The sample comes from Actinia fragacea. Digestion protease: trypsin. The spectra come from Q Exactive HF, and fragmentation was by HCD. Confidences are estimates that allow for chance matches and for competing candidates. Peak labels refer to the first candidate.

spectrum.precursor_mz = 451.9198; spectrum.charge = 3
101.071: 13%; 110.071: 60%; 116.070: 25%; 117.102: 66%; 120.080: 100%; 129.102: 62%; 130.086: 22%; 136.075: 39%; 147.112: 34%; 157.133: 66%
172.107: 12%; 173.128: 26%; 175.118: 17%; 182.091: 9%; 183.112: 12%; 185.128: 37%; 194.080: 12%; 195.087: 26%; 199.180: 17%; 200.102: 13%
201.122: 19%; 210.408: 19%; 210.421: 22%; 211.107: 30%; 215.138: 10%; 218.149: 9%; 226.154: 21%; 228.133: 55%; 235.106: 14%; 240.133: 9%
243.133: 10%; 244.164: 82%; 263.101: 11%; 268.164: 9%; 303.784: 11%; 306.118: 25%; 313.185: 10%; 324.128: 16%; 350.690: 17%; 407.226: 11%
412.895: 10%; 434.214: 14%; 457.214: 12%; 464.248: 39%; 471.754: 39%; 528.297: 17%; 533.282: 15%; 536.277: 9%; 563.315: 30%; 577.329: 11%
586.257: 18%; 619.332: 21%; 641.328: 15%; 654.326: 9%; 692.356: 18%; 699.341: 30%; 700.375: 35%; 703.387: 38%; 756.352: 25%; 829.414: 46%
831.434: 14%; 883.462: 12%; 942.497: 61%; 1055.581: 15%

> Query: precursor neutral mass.
Subtract 1.00728 from the m/z and multiply the result by 3: 1352.738 Da.

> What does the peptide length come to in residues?
12 residues long.

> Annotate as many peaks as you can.
244.164 y2; 157.133 int AI-CO; 129.102 y1-H2O; 942.497 y8; 110.071 H immonium; 228.133 b2; 829.414 y7; 464.248 y4; 136.075 Y immonium; 471.754 y8^2; 185.128 int AI; 700.375 y6; 147.112 y1; 563.315 y5; 211.107 b2-NH3; 130.086 y1-NH3; 619.332 y11-NH3^2; 226.154 y2-H2O; 350.690 y6^2; 528.297 y9^2; 1055.581 y9; 101.071 Q immonium; 200.102 int QA; 172.107 int QA-CO; 457.214 int HVGY; 407.226 y3; 215.138 int LE-CO; 313.185 int QAI; 243.133 int LE

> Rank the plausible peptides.
VQAILEHVGYPK
Posterior probability: 0.99
Next best: nothing close

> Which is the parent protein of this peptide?
Endothelin-converting enzyme 1-like (LOC116291405, A0A6P8HDF4, Actinia tenebrosa), residues 467 to 478.

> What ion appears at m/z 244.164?
The ion observed at m/z 244.164 is y2. It represents the last 2 residues (PK), charge 1+.